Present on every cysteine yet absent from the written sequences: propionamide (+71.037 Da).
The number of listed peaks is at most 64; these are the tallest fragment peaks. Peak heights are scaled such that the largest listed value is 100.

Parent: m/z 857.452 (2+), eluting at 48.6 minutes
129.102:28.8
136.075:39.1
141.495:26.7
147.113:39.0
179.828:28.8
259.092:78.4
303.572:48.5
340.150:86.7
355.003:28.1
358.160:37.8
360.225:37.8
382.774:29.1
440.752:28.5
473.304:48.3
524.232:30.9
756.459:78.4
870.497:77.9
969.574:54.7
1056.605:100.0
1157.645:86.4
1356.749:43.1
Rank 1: EEVAQTSVNPSVINVK
ID confidence: 99%
Mods: none
Matched intensity: 75%
Cleavages seen: 10 of 15
Protein match: 5-aminolevulinate synthase, non-specific, mitochondrial (ALAS1, A6QLI6)
Position in protein: 149-164
Measured neutral mass: 1712.889 Da
Fragment matches:
129.10: y1-H2O
147.11: y1
259.09: b2
340.15: b3-H2O
358.16: b3
360.23: y3
473.30: y4
756.46: y7
870.50: y8
969.57: y9
1056.61: y10
1157.65: y11
1356.75: y13

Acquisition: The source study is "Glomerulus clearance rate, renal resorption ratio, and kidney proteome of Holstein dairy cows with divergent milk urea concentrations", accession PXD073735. The sample comes from Bos taurus. Cleaved with trypsin. Spectrometer: Q Exactive HF.